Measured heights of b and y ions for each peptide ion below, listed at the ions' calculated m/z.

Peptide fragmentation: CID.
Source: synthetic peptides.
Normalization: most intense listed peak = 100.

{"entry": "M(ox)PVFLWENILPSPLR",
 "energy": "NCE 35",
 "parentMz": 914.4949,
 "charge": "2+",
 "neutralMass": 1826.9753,
 "mz_array": [288.203,344.164,385.256,398.258,455.279,472.288,491.232,569.341,604.316,669.382,682.425,742.917,790.396,792.451,795.509,909.552,1033.481,1038.594,1146.565,1224.674,1259.649,1337.758,1356.702,1443.734,1484.826,1540.787,1583.894,1653.871,1680.947],
 "intensity_array": [5,9,13,3,4,4,4,100,17,23,62,8,12,12,22,4,10,28,31,9,44,6,1,6,9,3,9,10,3],
 "assignment": ["y2","b3","y3","y7++","y8++","y4","b4","y5","b5","y11++","y6","y12++","b6","y13++","y7","y8","b8","y9","b9","y10","b10","y11","b11","b12","y12","b13","y13","b14","y14"]}

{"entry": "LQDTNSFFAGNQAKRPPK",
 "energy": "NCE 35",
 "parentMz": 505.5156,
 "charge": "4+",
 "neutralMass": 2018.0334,
 "mz_array": [147.113,166.445,171.113,209.143,232.822,242.150,244.166,249.163,275.508,313.211,313.523,332.530,341.218,356.209,357.177,405.232,412.759,454.254,458.225,469.780,483.265,497.319,498.291,521.279,533.809,554.962,560.281,572.267,593.304,607.344,625.414,635.990,659.299,680.878,696.452,724.394,781.415,806.368,824.510,888.445,889.453,953.436,953.482,995.574],
 "intensity_array": [1,1,1,1,1,2,1,1,1,1,1,1,1,1,1,22,1,9,1,3,7,11,14,1,24,1,1,3,11,100,1,5,14,8,1,1,1,7,1,1,1,1,1,1],
 "assignment": ["y1","y4+++","y3++","y5+++","y6+++","b2","y2","y4++","y7+++","y5++","y8+++","y9+++","y3","y10+++","b3","y11+++","y7++","y12+++","b4","y8++","y13+++","y4","y9++","y14+++","y10++","y15+++","b15+++","b5","y16+++","y11++","y5","y17+++","b6","y12++","y6","y13++","y14++","b7","y7","b16++","y16++","b8","y17++","y9"]}

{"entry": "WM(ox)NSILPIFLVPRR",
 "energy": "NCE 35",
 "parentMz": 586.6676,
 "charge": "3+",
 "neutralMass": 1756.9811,
 "mz_array": [166.114,175.119,214.640,264.174,331.220,334.122,394.250,428.273,448.165,450.793,499.319,527.341,535.197,555.861,612.403,640.425,648.281,655.919,712.940,761.365,786.458,787.494,792.442,858.418,900.578,971.502,997.631,1110.715,1118.570,1231.654,1330.723],
 "intensity_array": [1,1,1,1,1,10,1,4,2,1,16,1,3,41,16,1,1,21,100,1,19,8,4,1,1,1,1,1,1,1,1],
 "assignment": ["y2++","y1","y3++","y4++","y2","b2","y6++","y3","b3","y7++","y8++","y4","b4","y9++","y10++","y5","b5","y11++","y12++","b6","y13++","y6","b13++","b7","y7","b8","y8","y9","b9","b10","b11"]}

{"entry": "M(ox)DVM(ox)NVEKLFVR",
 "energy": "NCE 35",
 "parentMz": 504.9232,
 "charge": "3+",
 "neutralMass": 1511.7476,
 "mz_array": [175.119,211.132,263.070,267.674,274.187,331.721,362.138,396.242,421.256,445.777,490.215,502.798,509.173,534.340,546.757,576.316,620.291,623.216,625.850,662.435,683.363,722.285,791.477,851.327,890.546,979.422,1004.589,1092.506],
 "intensity_array": [4,2,12,2,12,15,12,10,37,7,9,1,1,20,3,77,1,4,100,6,55,2,7,4,1,1,1,1],
 "assignment": ["y1","y3++","b2","y4++","y2","y5++","b3","y6++","y3","y7++","b8++","y8++","b4","y4","b9++","y9++","b10++","b5","y10++","y5","y11++","b6","y6","b7","y7","b8","y8","b9"]}

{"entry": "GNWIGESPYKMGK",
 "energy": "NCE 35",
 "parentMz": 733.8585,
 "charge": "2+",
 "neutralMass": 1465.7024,
 "mz_array": [335.175,358.151,362.197,463.270,470.234,471.235,528.257,555.287,626.333,632.295,648.326,657.299,705.348,723.386,744.331,810.418,841.384,939.460,996.482,1004.447,1109.566,1132.542,1263.583,1295.645,1320.604],
 "intensity_array": [11,28,1,4,2,8,3,13,6,4,33,6,47,22,2,35,2,15,100,4,22,2,11,1,6],
 "assignment": ["y3","b3","y6++","y4","y8++","b4","b5","y10++","y5","b11++","y11++","b6","y12++","y6","b7","y7","b8","y8","y9","b9","y10","b10","b11","y11","b12"]}

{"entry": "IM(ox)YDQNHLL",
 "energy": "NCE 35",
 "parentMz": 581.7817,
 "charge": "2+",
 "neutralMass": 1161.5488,
 "mz_array": [245.186,261.127,370.190,382.245,424.190,451.722,459.692,496.288,516.234,525.240,539.217,624.346,667.276,739.373,781.319,902.437,918.377,1031.462,1049.472],
 "intensity_array": [3,22,1,3,7,2,24,5,50,23,6,6,2,16,2,100,6,1,4],
 "assignment": ["y2","b2","y6++","y3","b3","y7++","b7++","y4","b8++","y8++","b4","y5","b5","y6","b6","y7","b7","b8","y8"]}